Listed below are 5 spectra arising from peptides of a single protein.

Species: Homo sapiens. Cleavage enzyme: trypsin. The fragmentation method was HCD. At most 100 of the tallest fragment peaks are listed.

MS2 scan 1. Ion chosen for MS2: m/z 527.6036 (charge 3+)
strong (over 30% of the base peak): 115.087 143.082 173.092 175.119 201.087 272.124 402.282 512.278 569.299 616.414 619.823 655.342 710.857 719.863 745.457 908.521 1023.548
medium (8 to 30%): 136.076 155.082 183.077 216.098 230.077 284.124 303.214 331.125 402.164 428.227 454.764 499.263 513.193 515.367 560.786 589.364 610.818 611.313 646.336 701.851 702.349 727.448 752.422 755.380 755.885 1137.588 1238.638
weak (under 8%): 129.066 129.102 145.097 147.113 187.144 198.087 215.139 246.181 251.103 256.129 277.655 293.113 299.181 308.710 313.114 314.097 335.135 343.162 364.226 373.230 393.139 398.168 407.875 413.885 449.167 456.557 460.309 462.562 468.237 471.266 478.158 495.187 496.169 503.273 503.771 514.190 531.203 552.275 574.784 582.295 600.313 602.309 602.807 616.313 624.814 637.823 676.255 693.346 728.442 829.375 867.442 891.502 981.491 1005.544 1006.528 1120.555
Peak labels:
115.087: a2
136.076: immonium Y
143.082: b2
145.097: AT-CO internal
155.082: AT-H2O internal
173.092: AT internal
175.119: y1
183.077: AE-H2O internal
187.144: TL-CO internal
198.087: TN-H2O internal
201.087: AE internal
215.139: TL internal
216.098: TN internal
230.077: ND internal
272.124: b3
293.113: YE internal
303.214: y2
308.710: y5++
313.114: TND-H2O internal
331.125: TND internal
343.162: b4
364.226: y6-H2O++
373.230: y6++
393.139: NDY internal
402.164: ATND internal
402.282: y3
454.764: y7++
503.273: y8-H2O++
512.278: y8++
515.367: y4
560.786: y9-NH3++
569.299: y9++
610.818: y10-H2O++
611.313: y10-NH3++
616.414: y5
619.823: y10++
646.336: y11-H2O++
655.342: y11++
710.857: y12-H2O++
719.863: y12++
727.448: y6-H2O
745.457: y6
755.380: y13++
755.885: y13++ iso1
891.502: y7-NH3
908.521: y7
1005.544: y8-H2O
1006.528: y8-NH3
1023.548: y8
1120.555: y9-NH3
1137.588: y9
1238.638: y10
Peptide call: AAEATNDYETLVKR
Confidence in the match: firm, 99%

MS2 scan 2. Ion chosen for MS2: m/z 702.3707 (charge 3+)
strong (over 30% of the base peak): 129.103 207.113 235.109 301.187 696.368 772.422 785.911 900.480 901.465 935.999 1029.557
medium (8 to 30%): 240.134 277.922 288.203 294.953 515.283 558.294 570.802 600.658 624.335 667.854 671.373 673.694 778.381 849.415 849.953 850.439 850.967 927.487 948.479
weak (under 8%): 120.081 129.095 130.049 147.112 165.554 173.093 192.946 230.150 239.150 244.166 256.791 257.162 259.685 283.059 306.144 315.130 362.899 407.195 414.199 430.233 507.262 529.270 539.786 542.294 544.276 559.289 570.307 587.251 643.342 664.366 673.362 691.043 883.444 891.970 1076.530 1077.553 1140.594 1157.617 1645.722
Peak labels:
120.081: immonium F
129.103: y1-H2O
147.112: y1
173.093: AT internal
207.113: a2
230.150: TK internal
235.109: b2
244.166: y2
257.162: QK internal
301.187: y3
306.144: b3
315.130: NEA internal
407.195: b4
414.199: NEAV internal
430.233: y4
515.283: y9++
558.294: y5
570.307: y10-H2O++
570.802: y10-NH3++
600.658: y16+++
624.335: y17+++
664.366: y12++
671.373: y6
673.362: y18+++
673.694: y18+++ iso1
696.368: p-H2O+++
772.422: y7
778.381: b7
785.911: y14++
849.415: b8
849.953: y15++
883.444: y8-H2O
891.970: y16-NH3++
900.480: y16++
901.465: y8
927.487: y17-NH3++
935.999: y17++
948.479: b9
1029.557: y9
1076.530: b10
1140.594: y10-NH3
1157.617: y10
Peptide call: SFATKNEAVQKETLQEGPK
Confidence in the match: firm, 99%

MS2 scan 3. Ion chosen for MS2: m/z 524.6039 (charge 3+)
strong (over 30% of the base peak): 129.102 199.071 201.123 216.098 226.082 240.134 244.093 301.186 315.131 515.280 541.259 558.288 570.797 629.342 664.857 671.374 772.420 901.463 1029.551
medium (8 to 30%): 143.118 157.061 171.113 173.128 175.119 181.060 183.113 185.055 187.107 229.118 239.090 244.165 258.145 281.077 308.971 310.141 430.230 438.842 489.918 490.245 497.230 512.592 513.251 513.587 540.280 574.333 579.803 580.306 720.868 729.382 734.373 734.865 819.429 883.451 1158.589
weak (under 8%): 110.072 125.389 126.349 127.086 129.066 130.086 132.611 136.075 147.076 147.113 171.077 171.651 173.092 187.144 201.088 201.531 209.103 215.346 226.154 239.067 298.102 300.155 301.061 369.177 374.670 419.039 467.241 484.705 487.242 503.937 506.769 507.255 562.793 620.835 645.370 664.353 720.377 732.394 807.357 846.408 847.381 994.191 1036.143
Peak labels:
129.102: y1-H2O
130.086: y1-NH3
143.118: AV-CO internal
147.113: y1
171.113: AV internal
173.092: EA-CO internal
201.088: EA internal
201.123: VQ[+0.9840]-CO internal
216.098: a2
226.082: b2-H2O
226.154: y2-H2O
229.118: VQ[+0.9840] internal
244.093: b2
244.165: y2
258.145: Q[+0.9840]K internal
298.102: b3-NH3
300.155: EAV internal
301.186: y3
315.131: b3
430.230: y4
506.769: y9-NH3++
515.280: y9++
540.280: y5-H2O
541.259: y5-NH3
558.288: y5
570.797: y10-H2O++
579.803: y10++
580.306: y10++ iso1
629.342: y11++
664.857: y12++
671.374: y6
720.377: y13-H2O++
720.868: y13-NH3++
729.382: y13++
772.420: y7
883.451: y8-H2O
901.463: y8
1029.551: y9
1158.589: y10
Peptide call: NEAVQ[+0.9840]KETLQEGPK
Confidence in the match: firm, 99%

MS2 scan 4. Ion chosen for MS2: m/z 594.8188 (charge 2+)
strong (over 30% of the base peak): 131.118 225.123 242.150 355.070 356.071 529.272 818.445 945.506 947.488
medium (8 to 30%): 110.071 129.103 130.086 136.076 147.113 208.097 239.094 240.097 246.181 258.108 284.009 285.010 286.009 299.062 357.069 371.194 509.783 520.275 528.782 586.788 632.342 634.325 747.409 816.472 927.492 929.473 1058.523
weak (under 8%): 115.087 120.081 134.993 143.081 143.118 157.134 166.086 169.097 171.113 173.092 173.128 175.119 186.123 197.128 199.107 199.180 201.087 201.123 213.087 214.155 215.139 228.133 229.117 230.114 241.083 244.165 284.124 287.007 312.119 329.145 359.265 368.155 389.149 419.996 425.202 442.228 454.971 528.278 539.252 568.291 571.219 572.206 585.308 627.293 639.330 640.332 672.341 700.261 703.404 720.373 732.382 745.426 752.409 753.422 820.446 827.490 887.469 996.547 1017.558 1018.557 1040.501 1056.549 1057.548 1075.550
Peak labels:
129.103: y1-H2O
130.086: y1-NH3
147.113: y1
173.092: EA-CO internal
201.087: EA internal
201.123: LN[+0.9840]-CO internal
214.155: a2
225.123: b2-NH3
229.117: LN[+0.9840] internal
230.114: QE-CO internal
240.097: QE-H2O internal
242.150: b2
246.181: y2
258.108: QE internal
329.145: QEA internal
359.265: y3
371.194: b3
389.149: LN[+0.9840]C[+57.0215] internal
425.202: b4-NH3
442.228: b4
529.272: y9-H2O++
634.325: y5
747.409: y6
818.445: y7
929.473: y8-H2O
947.488: y8
1058.523: y9-NH3
1075.550: y9
Peptide call: IQEALN[+0.9840]C[+57.0215]LVK
Confidence in the match: firm, 99%

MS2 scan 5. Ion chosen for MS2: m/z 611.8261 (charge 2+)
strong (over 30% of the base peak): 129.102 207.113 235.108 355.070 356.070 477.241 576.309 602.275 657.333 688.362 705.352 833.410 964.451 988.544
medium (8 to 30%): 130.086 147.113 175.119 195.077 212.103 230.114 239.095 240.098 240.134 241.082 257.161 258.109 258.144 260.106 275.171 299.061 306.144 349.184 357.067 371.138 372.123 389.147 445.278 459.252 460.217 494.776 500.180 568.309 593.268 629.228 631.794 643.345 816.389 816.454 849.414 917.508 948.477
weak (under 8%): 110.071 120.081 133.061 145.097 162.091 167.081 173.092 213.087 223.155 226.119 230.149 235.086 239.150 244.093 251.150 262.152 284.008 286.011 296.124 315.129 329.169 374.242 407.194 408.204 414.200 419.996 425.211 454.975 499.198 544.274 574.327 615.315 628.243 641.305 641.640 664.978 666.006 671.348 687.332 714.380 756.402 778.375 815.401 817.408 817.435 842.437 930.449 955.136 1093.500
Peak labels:
120.081: immonium F
129.102: y1-H2O
130.086: y1-NH3
147.113: y1
207.113: a2
235.108: b2
257.161: y2-H2O
258.144: y2-NH3
275.171: y2
306.144: b3
315.129: NEA internal
374.242: y3
407.194: b4
414.200: NEAV internal
425.211: b8++
445.278: y4
459.252: y8++
494.776: y9++
568.309: y10++
574.327: y5
671.348: y6-NH3
688.362: y6
778.375: b7
816.454: y7
849.414: b8
917.508: y8
948.477: b9
988.544: y9
Peptide call: SFATKNEAVQK
Confidence in the match: firm, 99%

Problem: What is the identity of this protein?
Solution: DNA excision repair protein ERCC-6-like (ERCC6L, Q2NKX8).

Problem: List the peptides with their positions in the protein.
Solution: SFATKNEAVQK (835-845), SFATKNEAVQKETLQEGPK (835-853), NEAVQKETLQEGPK (840-853), AAEATNDYETLVKR (1193-1206), IQEALNCLVK (1216-1225).

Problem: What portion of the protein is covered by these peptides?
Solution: They cover 43 of 1250 residues (3%).